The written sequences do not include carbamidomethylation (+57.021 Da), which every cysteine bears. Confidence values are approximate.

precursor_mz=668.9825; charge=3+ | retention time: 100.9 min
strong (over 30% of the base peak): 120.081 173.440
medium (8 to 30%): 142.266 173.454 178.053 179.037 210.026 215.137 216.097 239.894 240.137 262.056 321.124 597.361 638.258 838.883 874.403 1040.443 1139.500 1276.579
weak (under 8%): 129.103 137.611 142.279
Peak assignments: y5 = 638.26, y9 = 1040.44, y10 +V = 1139.50, y11 +H = 1276.58, y15 2+ = 838.88, y16 2+ +A = 874.40, b3-H2O = 240.14
Proposed peptides:
1. GSLASIAEHVDSSLSCSER	90%
Chemical formula: C80H133N25O33S
Calculated mass: 2003.9218 Da
Precursor error: +1.9 ppm
Explained intensity: 26%
Bonds covered: 6 of 18
Species: Mus musculus
Order not fixed by the main ion series: G1-L3, S5-E8, D11-L14, S15-R19

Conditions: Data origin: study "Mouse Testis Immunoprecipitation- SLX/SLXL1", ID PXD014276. Sample: Mus musculus. The sample: material: testis lysate; treatment: SLX/SLXL1 antibody immunoprecipitation. The peptides result from digestion with trypsin. Fragmentation was carried out by HCD.